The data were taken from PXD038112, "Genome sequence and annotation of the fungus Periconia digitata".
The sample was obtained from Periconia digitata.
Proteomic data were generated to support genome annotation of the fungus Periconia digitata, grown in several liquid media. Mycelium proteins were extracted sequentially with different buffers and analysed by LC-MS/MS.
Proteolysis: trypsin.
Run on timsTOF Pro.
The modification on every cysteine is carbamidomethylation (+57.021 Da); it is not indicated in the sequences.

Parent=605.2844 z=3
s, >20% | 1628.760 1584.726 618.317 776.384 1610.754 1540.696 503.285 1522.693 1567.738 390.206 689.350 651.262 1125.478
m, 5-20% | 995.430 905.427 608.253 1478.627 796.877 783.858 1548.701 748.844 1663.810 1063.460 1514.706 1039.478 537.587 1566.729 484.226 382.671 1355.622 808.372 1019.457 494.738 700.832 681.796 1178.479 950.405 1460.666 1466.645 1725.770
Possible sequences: no confident match
Neutral mass: 1812.831 Da